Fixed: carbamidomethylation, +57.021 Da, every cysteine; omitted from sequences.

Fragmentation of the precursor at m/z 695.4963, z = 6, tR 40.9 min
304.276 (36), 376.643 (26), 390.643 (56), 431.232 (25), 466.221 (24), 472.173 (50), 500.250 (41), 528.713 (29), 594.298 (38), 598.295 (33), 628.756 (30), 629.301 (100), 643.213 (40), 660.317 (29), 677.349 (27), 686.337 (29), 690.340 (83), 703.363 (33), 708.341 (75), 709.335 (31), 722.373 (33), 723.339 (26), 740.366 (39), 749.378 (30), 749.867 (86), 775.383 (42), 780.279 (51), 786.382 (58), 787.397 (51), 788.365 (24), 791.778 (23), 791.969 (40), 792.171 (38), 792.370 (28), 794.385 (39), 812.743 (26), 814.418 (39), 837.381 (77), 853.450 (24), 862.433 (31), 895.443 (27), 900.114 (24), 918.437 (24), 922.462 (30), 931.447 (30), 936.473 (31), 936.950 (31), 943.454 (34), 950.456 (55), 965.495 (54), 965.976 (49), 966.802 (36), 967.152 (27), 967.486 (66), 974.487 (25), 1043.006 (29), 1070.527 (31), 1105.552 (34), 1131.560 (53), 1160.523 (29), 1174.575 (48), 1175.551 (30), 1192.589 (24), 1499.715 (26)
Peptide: DVPDADEDHYLAEYVLTHHQLAHPNISHLENYQQR (90%)
Chemical formula: C183H267N53O60 | Mass error: -3.1 ppm | Cleavages seen: 12 of 34 | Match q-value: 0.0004 | Protein match: DNA replication licensing factor MCM2 (TGGT1_214970, S7W5U3) | Organism: Toxoplasma gondii
What each peak is:
304.276 36 none
376.643 26 none
390.643 56 none
431.232 25 y3
466.221 24 none
472.173 50 none
500.250 41 y12+++
528.713 29 none
594.298 38 y4
598.295 33 none
628.756 30 none
629.301 100 none
643.213 40 internal PDADED
660.317 29 none
677.349 27 none
686.337 29 none
690.340 83 none
703.363 33 none
708.341 75 y5
709.335 31 none
722.373 33 none
723.339 26 none
740.366 39 none
749.378 30 none
749.867 86 y12++
775.383 42 none
780.279 51 none
786.382 58 none
787.397 51 none
788.365 24 none
791.778 23 none
791.969 40 none
792.171 38 none
792.370 28 none
794.385 39 none
812.743 26 y20+++
814.418 39 none
837.381 77 y6
853.450 24 none
862.433 31 none
895.443 27 none
900.114 24 y22+++
918.437 24 none
922.462 30 none
931.447 30 none
936.473 31 none
936.950 31 none
943.454 34 none
950.456 55 y7
965.495 54 y16-H2O++
965.976 49 y16-NH3++
966.802 36 y24+++
967.152 27 none
967.486 66 none
974.487 25 y16++
1043.006 29 y17++
1070.527 31 none
1105.552 34 none
1131.560 53 none
1160.523 29 none
1174.575 48 y9
1175.551 30 none
1192.589 24 none
1499.715 26 none

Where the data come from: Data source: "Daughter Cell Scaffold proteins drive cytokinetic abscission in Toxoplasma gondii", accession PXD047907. The sample originates from Toxoplasma gondii GT1. Experimental condition: material: tachyzoites. Digest: trypsin. Instrument of acquisition: Q Exactive.